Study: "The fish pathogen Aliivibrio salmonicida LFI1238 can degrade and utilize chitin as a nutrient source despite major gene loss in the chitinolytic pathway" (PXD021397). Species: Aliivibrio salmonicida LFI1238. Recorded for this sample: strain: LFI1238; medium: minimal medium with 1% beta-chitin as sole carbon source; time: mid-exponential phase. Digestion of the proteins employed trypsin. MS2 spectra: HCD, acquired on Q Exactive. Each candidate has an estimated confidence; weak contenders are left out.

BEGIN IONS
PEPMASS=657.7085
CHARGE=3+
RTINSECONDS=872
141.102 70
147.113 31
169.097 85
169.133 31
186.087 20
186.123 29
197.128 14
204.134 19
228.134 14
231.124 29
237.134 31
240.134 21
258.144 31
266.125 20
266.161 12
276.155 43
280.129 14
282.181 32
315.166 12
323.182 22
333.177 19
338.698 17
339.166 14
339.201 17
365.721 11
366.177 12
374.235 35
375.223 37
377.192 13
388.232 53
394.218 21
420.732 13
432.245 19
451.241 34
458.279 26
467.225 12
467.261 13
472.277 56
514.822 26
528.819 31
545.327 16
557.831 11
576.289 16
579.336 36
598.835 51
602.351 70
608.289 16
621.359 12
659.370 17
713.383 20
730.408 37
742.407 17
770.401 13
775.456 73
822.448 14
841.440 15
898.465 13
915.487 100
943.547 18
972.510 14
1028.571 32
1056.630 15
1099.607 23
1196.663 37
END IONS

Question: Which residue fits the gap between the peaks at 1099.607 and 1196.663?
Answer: It works out to 97.056, which fits proline (P) (residue mass 97.053).

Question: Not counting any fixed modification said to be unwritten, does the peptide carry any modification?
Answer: Yes. Present: carbamidomethylation on the N-terminus.

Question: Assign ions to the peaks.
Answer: 147.113 y1 +K, 276.155 y2 +E, 375.223 y3 +V, 545.327 y5 +GI, 602.351 y6 +G, 730.408 y7 +Q, 915.487 y9 +GQ, 1028.571 y10 +L, 1099.607 y11 +A, 1196.663 y12 +P, 598.835 y12++, 186.123 b1 +[+57.0215]-K, 323.182 b2 +H, 451.241 b3 +Q, 579.336 b4 +K, 338.698 b5++ +P, 775.456 b6 +V, 388.232 b6++, 943.547 b8 +PA, 472.277 b8++, 1056.630 b9 +L, 528.819 b9++, 621.359 b11++ +GQ, 742.407 b14++ +QGG, 258.144 y2-H2O, 713.383 y7-NH3, 841.440 y8-NH3, 420.732 y8-H2O++, 898.465 y9-NH3, 141.102 internal-PA-CO, 169.097 internal-PA, 169.133 internal-PV-CO, 186.087 internal-GQ, 197.128 internal-PV, 228.134 internal-GGI, 266.125 internal-HQ, 282.181 internal-PAL, 339.201 internal-PALG, 394.218 internal-HQK, 467.261 internal-PALGQ

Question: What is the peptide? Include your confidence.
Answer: [+57.0215]-KHQKPVPALGQQGGIVEK, good, 85% or K[+57.0215]HQKPVPALGQQGGIVEK, speculative, 5%
The site of the modification is ambiguous.

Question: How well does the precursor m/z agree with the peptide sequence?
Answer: Error in ppm: -1.3 (calculated m/z 657.7093).

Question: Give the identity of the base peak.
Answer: The ion observed at m/z 915.487 is y9. It represents the last 9 residues (GQQGGIVEK), charge 1+.